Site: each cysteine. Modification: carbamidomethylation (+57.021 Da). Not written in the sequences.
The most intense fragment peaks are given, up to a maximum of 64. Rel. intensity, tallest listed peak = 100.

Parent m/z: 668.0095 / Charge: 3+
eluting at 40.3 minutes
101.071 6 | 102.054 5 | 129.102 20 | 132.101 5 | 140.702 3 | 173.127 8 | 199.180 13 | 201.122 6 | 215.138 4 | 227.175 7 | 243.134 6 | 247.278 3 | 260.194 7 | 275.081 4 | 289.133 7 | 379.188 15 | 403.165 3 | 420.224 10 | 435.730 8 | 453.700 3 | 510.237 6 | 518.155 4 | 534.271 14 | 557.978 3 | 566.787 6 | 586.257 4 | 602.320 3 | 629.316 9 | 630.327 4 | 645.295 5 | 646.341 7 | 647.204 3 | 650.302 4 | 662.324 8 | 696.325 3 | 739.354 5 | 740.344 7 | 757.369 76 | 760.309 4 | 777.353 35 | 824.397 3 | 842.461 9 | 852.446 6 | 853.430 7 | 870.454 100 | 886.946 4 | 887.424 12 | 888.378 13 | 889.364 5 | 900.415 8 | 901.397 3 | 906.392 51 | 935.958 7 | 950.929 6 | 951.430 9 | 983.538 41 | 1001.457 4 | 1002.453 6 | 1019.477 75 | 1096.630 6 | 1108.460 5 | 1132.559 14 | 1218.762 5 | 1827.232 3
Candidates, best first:
1. KLEEEQIILEDQNCKL, very high
PTMs: only the fixed ones
Calculated mass: 2001.0089 Da
Error: -1.1 ppm
Intensity explained: 81%
Protein match: Myosin-9 (MYH9, P35579)
Position in protein: 975-990
Taxon: Homo sapiens
Neutral mass: 2001.007 Da
Fragment annotation:
ion	m/z
Imm-Q	101.071
Imm-E	102.054
y1	132.101
internal-II-CO	199.180
internal-LE-CO	215.138
internal-II	227.175
internal-LE	243.134
y2	260.194
internal-NC	275.081
internal-CK	289.133
b6^2+	379.188
y3	420.224
b7^2+	435.730
y7^2+	453.700
y8^2+	510.237
y4	534.271
y9^2+	566.787
b5	629.316
y5-NH3	645.295
y5	662.324
b6-H2O	739.354
b6-NH3	740.344
b6	757.369
y6	777.353
a7	842.461
b7-H2O	852.446
b7-NH3	853.430
b7	870.454
y7-H2O	888.378
y7-NH3	889.364
y7	906.392
b15^2+	935.958
b8	983.538
y8-H2O	1001.457
y8-NH3	1002.453
y8	1019.477
y9	1132.559

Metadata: The sample was obtained from Homo sapiens. Tandem mass spectra were obtained by HCD.